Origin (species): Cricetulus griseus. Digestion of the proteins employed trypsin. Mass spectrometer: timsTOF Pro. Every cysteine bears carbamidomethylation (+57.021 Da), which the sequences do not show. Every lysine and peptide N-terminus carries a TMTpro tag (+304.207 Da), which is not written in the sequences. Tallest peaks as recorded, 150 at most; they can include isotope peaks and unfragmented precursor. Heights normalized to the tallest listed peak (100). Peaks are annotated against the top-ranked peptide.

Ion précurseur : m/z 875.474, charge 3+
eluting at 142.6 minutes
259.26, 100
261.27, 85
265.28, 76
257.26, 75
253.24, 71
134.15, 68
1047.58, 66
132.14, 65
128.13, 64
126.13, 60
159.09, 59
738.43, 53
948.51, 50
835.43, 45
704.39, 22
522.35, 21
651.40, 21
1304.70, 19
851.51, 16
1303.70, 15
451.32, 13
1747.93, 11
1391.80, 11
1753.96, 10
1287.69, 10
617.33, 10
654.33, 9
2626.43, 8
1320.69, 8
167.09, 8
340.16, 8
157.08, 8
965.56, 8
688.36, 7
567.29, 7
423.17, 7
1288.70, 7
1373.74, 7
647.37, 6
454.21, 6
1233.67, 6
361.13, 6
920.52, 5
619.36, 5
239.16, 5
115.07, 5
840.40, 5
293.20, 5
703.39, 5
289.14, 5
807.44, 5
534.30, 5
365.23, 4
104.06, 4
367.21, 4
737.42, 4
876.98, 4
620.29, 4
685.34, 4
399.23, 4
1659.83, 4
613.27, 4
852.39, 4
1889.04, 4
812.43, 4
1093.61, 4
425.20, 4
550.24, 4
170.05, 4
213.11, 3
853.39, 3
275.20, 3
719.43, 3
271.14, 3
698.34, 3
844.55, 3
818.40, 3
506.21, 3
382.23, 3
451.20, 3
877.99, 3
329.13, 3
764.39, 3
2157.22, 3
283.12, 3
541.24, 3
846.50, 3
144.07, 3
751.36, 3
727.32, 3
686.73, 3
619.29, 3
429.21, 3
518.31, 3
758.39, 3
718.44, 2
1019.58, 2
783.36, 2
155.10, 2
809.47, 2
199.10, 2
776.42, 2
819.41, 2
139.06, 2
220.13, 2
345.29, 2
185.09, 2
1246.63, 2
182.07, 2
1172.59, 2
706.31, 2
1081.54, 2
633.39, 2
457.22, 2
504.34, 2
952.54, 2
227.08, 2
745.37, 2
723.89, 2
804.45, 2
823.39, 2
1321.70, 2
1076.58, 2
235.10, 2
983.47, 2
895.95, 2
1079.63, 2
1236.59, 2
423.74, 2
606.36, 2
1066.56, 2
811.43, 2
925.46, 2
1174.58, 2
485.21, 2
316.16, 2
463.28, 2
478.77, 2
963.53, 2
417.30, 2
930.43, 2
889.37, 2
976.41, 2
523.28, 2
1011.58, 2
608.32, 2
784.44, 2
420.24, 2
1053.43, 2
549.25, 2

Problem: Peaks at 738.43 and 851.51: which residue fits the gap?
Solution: The residue mass of leucine or isoleucine (L/I) is 113.08, which matches the gap of 113.08.

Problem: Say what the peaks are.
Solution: 451.32 [y1 +K], 522.35 [y2 +A], 651.40 [y3 +E], 738.43 [y4 +S], 851.51 [y5 +L], 965.56 [y6 +N], 1093.61 [y7 +Q], 1304.70 [y9 +PN], 420.24 [b1 +D], 647.37 [b3 +NL], 704.39 [b4 +G], 835.43 [b5 +M], 948.51 [b6 +L], 1047.58 [b7 +V], 1233.67 [b8 +W], 1320.69 [b9 +S], 1659.83 [b12 +PNQ], 633.39 [y3-H2O], 1076.58 [y7-NH3], 1287.69 [y9-NH3], 1373.74 [y10-H2O], 818.40 [b5-NH3], 619.36 [a3], 920.52 [a6], 1019.58 [a7], 340.16 [internal PNQ], 567.29 [internal PNQNL], 159.09 [Imm-W], 126.13 [reporter], 128.13 [reporter], 132.14 [reporter], 134.15 [reporter], 819.41 [b5-NH3 M+1], 1288.70 [y9-NH3 M+1], 1321.70 [b9 M+1]

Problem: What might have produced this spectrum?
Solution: DNLGMLVWSPNQNLSEAK
Chance of being right: 0.99